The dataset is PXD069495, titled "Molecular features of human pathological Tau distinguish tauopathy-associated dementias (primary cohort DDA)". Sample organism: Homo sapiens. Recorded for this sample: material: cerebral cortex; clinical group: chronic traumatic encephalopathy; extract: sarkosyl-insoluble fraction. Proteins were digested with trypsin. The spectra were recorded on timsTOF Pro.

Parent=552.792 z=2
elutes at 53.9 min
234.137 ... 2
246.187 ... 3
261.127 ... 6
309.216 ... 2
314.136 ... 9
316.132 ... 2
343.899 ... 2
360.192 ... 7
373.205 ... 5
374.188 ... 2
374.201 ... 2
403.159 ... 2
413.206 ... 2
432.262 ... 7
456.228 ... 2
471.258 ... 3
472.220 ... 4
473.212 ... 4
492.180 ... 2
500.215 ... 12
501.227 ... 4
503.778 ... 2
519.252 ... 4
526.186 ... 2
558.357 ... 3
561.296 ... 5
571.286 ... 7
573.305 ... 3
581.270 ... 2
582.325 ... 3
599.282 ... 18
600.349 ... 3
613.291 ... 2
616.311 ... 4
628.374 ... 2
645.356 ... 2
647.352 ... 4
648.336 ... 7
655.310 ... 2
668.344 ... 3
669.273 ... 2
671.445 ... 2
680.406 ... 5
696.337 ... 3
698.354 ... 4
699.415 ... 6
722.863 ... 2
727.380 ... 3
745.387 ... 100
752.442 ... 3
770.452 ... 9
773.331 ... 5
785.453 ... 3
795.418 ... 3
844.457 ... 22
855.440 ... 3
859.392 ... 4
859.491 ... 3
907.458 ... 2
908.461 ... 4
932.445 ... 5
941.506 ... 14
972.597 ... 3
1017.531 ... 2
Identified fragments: b(2)+ 261.127; int(PSE) 314.136; int(EW) 316.132; b(3)+ 360.192; int(SEW) 403.159; int(VPSE) 413.206; y(3)+ 432.262; y(8)++ 471.258; int(PSEW) 500.215; y(4)+ 561.296; int(PSEWV) 599.282; y(5)+ 648.336; b(6)-H2O+ 655.310; int(PVPSEW) 696.337; y(6)-H2O+ 727.380; y(6)+ 745.387; y(7)+ 844.457; b(7)+ 859.392; y(8)+ 941.506
Best hit: YPVPSEWVK
Match probability: 99%
Other possibilities: none
Modified residues: none; Molecular formula: C54H77N11O14; Cleavages seen: 7 of 8; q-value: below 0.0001; Protein: Stonin-2 (STON2, Q8WXE9); Protein's organism: Homo sapiens; Precursor neutral mass: 1103.569 Da